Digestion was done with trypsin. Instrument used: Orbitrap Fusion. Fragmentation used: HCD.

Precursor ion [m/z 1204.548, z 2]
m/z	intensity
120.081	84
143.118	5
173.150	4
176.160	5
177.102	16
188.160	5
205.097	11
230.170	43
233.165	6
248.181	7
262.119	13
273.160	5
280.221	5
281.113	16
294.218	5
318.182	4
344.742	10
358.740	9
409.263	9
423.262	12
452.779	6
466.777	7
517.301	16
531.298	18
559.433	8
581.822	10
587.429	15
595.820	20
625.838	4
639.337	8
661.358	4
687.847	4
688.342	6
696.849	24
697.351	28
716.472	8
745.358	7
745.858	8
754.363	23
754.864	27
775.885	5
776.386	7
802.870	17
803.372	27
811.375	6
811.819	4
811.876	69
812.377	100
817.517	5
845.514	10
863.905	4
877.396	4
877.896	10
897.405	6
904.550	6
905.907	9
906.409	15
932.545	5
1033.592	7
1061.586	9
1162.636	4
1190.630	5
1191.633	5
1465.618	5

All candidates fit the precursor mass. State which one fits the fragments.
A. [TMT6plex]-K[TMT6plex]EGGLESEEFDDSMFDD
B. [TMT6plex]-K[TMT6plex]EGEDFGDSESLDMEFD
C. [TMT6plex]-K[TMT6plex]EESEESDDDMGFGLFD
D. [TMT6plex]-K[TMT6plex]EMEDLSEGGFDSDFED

Option C, [TMT6plex]-K[TMT6plex]EESEESDDDMGFGLFD.

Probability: 99%
Explained peaks:
- b10²⁺ isotope, 812.377
- imm. F, 120.081
- b10²⁺, 811.876
- tag ion, 230.170
- b8²⁺ isotope, 697.351
- b9²⁺ isotope, 754.864
- b10-H2O²⁺ isotope, 803.372
- b8²⁺, 696.849
- b9²⁺, 754.363
- b10-H2O²⁺, 802.870
- int. GF-CO, 177.102
- y2, 281.113
- b12²⁺ isotope, 906.409
- b1, 587.429
- int. GFG, 262.119
- int. GF, 205.097
- b3, 845.514
- b12²⁺, 905.907
- b5, 1061.586
- b2, 716.472
- a1, 559.433
- b9-H2O²⁺ isotope, 745.858
- b9-H2O²⁺, 745.358
- a5, 1033.592
- b8-NH3²⁺, 688.342
- a4, 904.550
- b6 isotope, 1191.633
- b4, 932.545
- b6, 1190.630
- a3, 817.517
- b11²⁺, 877.396
- a6, 1162.636
- b8-H2O²⁺, 687.847
- int. FGL, 318.182